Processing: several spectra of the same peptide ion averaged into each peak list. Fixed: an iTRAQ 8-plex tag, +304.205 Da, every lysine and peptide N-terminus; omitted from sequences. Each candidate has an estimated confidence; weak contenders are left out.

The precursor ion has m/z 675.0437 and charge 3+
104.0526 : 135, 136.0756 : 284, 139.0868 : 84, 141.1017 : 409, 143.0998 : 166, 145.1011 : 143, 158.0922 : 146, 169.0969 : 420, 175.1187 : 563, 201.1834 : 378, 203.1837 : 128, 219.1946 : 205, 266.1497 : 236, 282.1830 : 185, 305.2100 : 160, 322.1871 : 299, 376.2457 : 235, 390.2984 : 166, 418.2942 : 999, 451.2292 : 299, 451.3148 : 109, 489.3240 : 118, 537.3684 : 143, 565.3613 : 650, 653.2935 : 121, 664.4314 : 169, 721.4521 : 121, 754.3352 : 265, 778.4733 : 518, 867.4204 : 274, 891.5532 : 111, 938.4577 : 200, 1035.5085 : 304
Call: IFVGGLPPALTSDEFR
Probability: 99%
Monoisotopic mass: 2022.1093 Da; Matched intensity: 77%; Bond coverage: 14 of 15; Order not shown by the fragments: S12-D13
Fragment ions: 141.1017 PA-CO internal, 158.0922 y1-NH3, 169.0969 PA internal, 175.1187 y1, 266.1497 PPA internal, 282.1830 PAL internal, 305.2100 whole tag, 322.1871 y2, 390.2984 a1, 418.2942 b1, 451.2292 y3, 537.3684 a2, 565.3613 b2, 653.2935 y5, 664.4314 b3, 721.4521 b4, 754.3352 y6, 778.4733 b5, 867.4204 y7, 891.5532 b6, 938.4577 y8, 1035.5085 y9

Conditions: The origin of the sample is Arabidopsis thaliana. Fragment ions were generated by HCD.